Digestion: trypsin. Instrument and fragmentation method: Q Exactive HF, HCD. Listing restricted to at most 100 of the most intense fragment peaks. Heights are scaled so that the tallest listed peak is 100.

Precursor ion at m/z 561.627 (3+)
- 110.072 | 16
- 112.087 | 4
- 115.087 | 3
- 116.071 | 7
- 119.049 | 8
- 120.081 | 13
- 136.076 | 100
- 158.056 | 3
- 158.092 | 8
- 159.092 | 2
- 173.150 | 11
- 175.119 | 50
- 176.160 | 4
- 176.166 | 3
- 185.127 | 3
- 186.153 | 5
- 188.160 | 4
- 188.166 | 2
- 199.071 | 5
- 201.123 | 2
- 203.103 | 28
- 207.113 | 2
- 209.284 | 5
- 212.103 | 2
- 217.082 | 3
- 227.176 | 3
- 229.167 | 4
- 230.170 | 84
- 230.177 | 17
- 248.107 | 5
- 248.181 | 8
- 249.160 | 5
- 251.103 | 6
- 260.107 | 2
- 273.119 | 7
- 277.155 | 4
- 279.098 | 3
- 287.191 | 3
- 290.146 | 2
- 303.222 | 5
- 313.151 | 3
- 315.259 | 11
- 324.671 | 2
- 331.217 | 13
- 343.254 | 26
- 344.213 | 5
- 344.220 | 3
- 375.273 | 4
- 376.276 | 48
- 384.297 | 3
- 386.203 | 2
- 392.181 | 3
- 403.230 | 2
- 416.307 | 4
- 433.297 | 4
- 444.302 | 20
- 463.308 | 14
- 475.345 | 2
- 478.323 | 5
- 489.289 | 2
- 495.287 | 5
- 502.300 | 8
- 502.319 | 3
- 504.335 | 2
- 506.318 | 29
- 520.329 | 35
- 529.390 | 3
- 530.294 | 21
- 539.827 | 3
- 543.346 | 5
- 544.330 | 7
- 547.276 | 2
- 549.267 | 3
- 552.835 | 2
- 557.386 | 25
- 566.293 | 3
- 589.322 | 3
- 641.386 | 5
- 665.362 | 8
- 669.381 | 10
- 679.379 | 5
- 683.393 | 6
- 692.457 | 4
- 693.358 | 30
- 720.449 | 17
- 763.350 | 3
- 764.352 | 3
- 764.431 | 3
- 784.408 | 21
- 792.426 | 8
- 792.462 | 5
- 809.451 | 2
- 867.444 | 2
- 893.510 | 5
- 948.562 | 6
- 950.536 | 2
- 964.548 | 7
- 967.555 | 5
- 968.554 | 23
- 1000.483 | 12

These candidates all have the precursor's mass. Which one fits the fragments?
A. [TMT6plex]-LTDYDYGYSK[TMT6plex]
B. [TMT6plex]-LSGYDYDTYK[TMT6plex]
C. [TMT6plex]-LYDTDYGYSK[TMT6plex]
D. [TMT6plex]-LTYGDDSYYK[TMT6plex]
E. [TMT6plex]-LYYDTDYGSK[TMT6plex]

E, i.e. [TMT6plex]-LYYDTDYGSK[TMT6plex].

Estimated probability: 0.99
Labelled peaks: {"y(1)": 376.276, "y(2)": 463.308, "y(3)": 520.329, "y(4)": 683.393, "b(1)": 343.254, "b(2)": 506.318, "b(3)": 669.381, "b(4)": 784.408, "b(6)": 1000.483, "y(3)-H2O": 502.319, "b(5)-H2O": 867.444, "a(1)": 315.259, "a(2)": 478.323, "a(3)": 641.386, "immonium Y": 136.076, "intact tag": 230.170}
Likely co-fragmented peptide: [TMT6plex]-TIIYLDR, 2+, precursor 561.84. Ions: y(1) 175.119, y(2) 290.146, y(3) 403.230, b(2) 444.302, b(3) 557.386, y(4) 566.293, y(5) 679.379, b(4) 720.449, y(6) 792.462, b(6) 948.562